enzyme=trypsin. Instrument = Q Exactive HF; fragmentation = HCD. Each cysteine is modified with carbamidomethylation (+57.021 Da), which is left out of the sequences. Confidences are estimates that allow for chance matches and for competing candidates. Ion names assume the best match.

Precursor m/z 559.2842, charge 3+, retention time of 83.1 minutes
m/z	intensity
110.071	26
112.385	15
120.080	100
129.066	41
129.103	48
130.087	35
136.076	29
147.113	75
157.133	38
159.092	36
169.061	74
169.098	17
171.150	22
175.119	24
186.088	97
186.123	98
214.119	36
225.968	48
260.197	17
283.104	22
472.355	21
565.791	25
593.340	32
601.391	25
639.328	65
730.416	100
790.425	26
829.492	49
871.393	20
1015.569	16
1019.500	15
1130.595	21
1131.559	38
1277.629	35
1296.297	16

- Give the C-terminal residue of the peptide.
  K = lysine.

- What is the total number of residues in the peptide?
  13 residues long.

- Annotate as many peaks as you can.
  * 110.071 = imm. H
* 120.080 = imm. F
* 129.103 = y1-H2O
* 130.087 = y1-NH3
* 147.113 = y1
* 159.092 = imm. W
* 169.061 = b2-NH3
* 186.088 = b2
* 186.123 = NV-CO internal
* 214.119 = NV internal
* 260.197 = y2
* 283.104 = b3-NH3
* 565.791 = y8++
* 593.340 = y4
* 639.328 = y9++
* 730.416 = y5
* 1015.569 = y7
* 1130.595 = y8
* 1277.629 = y9

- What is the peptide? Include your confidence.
  GQNVFDWVHWFLK
Confidence: 99%
Not ruled out: none

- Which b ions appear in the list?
  b2.

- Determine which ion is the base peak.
  m/z 120.080 represents imm. F, namely the immonium ion of phenylalanine.